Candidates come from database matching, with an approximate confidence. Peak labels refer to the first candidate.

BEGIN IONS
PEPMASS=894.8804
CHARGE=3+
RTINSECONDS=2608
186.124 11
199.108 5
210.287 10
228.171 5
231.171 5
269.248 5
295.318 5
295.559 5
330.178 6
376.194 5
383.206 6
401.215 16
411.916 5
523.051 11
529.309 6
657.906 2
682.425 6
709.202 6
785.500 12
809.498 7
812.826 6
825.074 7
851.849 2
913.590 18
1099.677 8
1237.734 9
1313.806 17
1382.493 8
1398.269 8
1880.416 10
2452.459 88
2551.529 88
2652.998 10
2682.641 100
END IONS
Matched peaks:
  186.124 internal-GK
  228.171 internal-KV
  231.171 y2
  330.178 b4
  383.206 b5-H2O
  401.215 b5
  529.309 b6
  657.906 b12 2+
  785.500 b8
  913.590 b9
  1099.677 b10
  2452.459 b22
  2551.529 b23
  2682.641 precursor
Top candidate: SGGKAKKKKWSKGKVRDKLNNLVL, 0.90
Elemental formula: C120H212N38O31
Monoisotopic mass: 2681.6181 Da
Share of listed intensity explained: 72%
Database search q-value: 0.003
Taxon: Homo sapiens
Residues whose order the peaks leave open: S1-K4, S11-K12, G13-L22

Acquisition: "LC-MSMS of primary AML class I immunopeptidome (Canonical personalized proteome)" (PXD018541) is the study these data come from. The sample comes from Homo sapiens. Conditions of this sample: material: leukemic blasts; clinical group: acute myeloid leukemia; extract: MHC class I peptides. A protease was not used on the sample before the peptides were measured. Spectrometer: Q Exactive HF.